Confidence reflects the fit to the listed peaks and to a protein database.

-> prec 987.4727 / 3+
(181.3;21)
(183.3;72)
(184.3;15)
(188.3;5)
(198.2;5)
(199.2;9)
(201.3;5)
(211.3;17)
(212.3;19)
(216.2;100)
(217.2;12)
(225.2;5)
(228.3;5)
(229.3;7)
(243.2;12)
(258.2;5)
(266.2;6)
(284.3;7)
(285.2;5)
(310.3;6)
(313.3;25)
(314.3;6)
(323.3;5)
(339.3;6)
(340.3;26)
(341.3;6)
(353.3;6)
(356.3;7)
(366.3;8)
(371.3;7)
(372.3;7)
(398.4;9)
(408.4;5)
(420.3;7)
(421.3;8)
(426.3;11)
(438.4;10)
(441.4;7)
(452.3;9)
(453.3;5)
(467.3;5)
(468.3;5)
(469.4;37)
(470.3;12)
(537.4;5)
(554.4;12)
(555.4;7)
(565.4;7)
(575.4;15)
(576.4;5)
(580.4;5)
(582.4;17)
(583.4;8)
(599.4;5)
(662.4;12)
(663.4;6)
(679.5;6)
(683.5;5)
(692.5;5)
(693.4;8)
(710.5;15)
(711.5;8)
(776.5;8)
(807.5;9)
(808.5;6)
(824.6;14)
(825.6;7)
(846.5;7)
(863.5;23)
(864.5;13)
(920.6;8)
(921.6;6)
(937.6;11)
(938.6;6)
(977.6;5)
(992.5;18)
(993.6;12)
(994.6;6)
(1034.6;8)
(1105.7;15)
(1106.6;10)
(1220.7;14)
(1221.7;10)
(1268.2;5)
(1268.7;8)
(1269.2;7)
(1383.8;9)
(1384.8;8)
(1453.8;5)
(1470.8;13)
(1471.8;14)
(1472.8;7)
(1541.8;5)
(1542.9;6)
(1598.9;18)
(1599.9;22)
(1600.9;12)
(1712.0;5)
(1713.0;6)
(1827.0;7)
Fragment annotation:
  310.3 y2
  438.4 y3
  575.4 y4
  662.4 y5
  776.5 y6
  863.5 y7
  992.5 y8
  1105.7 y9
  1220.7 y10
  1383.8 y11
  692.5 y11^2+
  1470.8 y12
  1541.8 y13
  1598.9 y14
  1712.0 y15
  977.6 y17^2+
  1268.2 y22^2+
  216.2 b2
  313.3 b3
  426.3 b4
  710.5 b13^2+
  420.3 y3-H2O
  421.3 y3-NH3
  846.5 y7-NH3
  1453.8 y12-NH3
  198.2 b2-H2O
  199.2 b2-NH3
  408.4 b4-H2O
  188.3 a2
  398.4 a4
  576.4 y4 isotope
  663.4 y5 isotope
  864.5 y7 isotope
  993.6 y8 isotope
  1106.6 y9 isotope
  1221.7 y10 isotope
  1384.8 y11 isotope
  1471.8 y12 isotope
  1542.9 y13 isotope
  1599.9 y14 isotope
  1713.0 y15 isotope
Peptide: SQPIPNQELQNLGASYDIESNSHQYK (0.99)
Modified residues: none
Theoretical neutral mass: 2959.3948 Da
Share of listed intensity explained: 46%
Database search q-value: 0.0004
Protein: Hexamerin 110 (Hex110, A0A7M6UMR7)
Location: 44-69
Protein's organism: Apis mellifera
Residues whose order the peaks leave open: S1-Q2, P5-L9, Q10-N11, Y25-K26

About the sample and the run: The biological material was derived from Apis mellifera. Sample conditions: material: hemocytes; extract: cell-surface tryptic shaving peptides. Proteins were subjected to digestion with trypsin. Instrument: Orbitrap Exploris 240; fragmentation: HCD. Fragment tolerance: 0.5 m/z.